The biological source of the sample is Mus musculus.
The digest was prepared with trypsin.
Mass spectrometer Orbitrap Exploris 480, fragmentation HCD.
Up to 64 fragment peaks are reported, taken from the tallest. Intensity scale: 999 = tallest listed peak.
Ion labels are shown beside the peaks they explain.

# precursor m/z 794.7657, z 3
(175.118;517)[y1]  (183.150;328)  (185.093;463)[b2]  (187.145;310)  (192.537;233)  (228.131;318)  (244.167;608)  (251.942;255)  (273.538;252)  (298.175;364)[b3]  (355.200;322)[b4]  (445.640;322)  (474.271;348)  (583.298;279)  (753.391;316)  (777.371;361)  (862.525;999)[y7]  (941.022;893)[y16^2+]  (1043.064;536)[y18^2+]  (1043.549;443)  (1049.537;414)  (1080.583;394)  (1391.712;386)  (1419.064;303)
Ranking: {"SPIGFPDTTDFLTKPNIILHR": "90%"}
Elemental formula: C110H172N28O31 | Mass error: +0.4 ppm | Backbone bonds with an ion: 6 of 20 | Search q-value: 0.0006 | From protein: cGMP-inhibited 3',5'-cyclic phosphodiesterase 3B (Pde3b, Q61409) | Species: Mus musculus | Observed mass: 2381.275 Da | Residues the ladder does not order: S1-P2, P6-K14, P15-H20